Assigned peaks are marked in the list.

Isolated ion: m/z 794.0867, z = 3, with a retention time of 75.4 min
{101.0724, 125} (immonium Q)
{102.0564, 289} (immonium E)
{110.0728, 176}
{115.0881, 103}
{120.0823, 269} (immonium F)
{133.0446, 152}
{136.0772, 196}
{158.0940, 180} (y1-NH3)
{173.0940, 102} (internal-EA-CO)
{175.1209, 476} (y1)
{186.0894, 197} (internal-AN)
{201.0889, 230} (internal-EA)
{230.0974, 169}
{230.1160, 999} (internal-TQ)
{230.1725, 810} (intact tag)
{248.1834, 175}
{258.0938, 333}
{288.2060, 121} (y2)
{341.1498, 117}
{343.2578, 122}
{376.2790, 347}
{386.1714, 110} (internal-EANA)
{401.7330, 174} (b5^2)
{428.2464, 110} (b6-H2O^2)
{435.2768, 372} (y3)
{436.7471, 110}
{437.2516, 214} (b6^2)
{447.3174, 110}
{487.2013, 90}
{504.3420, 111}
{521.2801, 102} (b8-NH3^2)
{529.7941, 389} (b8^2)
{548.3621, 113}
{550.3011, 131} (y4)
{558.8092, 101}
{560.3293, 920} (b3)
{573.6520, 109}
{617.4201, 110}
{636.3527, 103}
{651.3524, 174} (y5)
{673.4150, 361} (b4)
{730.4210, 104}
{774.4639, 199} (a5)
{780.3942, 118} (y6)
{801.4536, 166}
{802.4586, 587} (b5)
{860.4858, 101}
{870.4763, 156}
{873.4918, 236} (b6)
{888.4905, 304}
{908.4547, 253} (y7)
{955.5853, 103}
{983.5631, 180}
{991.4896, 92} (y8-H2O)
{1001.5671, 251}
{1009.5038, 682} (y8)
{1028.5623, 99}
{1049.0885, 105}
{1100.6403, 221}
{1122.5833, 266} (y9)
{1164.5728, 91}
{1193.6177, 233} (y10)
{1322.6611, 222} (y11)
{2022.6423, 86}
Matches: {"K[TMT6plex]SDLEANAEALTQETDFLR": 0.55, "[TMT6plex]-KSDLEANAEALTQETDFLR": 0.45}

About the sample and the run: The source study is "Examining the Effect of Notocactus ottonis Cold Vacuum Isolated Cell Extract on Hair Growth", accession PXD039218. Recorded for this sample: organism: Mus musculus; material: skin; treatment: vehicle (propylene glycol, ethanol, water); time: 1 week; fraction: 4. Cleavage enzyme: trypsin. Spectra were acquired by HCD fragmentation; the instrument was Q Exactive.